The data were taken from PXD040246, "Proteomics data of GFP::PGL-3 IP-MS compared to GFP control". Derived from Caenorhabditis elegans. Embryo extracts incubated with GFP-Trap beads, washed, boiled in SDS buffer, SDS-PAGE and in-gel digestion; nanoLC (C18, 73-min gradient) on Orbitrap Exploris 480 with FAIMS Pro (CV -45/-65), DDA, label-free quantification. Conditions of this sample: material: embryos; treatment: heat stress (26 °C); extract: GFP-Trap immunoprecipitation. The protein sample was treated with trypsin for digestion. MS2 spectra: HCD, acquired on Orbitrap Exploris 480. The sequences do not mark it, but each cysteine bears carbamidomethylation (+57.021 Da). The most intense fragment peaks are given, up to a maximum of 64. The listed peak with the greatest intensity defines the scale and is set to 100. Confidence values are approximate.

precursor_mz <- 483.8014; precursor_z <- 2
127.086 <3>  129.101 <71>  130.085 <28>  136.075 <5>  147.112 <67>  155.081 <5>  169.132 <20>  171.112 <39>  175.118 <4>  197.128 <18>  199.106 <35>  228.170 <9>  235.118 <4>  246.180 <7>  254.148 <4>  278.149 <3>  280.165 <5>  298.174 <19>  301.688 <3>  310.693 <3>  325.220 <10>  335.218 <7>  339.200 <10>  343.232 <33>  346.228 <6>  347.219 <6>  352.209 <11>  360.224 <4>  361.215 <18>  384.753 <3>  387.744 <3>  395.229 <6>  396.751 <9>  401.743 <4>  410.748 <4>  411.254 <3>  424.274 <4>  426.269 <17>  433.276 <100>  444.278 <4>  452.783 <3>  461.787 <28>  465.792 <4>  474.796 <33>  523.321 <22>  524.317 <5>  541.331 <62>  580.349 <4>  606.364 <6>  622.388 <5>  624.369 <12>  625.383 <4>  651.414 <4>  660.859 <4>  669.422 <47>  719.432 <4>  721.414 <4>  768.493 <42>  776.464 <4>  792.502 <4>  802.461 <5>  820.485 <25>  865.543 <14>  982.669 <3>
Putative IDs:
* TPVKPTPVK - 0.99
Mods: none | Elemental formula: C45H79N11O12 | Calculated monoisotopic mass: 965.5910 Da | Matched intensity: 84% | Cleavages seen: 8 of 8 | From protein: Nucleolar protein dao-5 (dao-5, Q9XVS4) | Species: Caenorhabditis elegans | Residues the ladder does not order: none
Fragment assignments: y1 +K 147.112, y2 +V 246.180, y3 +P 343.232, y4 +T 444.278, y5 +P 541.331, y6 +K 669.422, y6^2 335.218, y7 +V 768.493, y7^2 384.753, y8 +P 865.543, y8^2 433.276, b2 +TP 199.106, b3 +V 298.174, b4 +K 426.269, b5 +P 523.321, b6 +T 624.369, b7 +P 721.414, b7^2 361.215, b8 +V 820.485, b8^2 410.748, y1-18 129.101, y1-17 130.085, y2-18 228.170, y3-18 325.220, y6-18 651.414, y8-18^2 424.274, b3-18 280.165, b6-18 606.364, b7-18^2 352.209, b8-18^2 401.743, a2 171.112, prec-18^2 474.796, PV-28 internal 169.132, PV internal 197.128, PTPV internal 395.229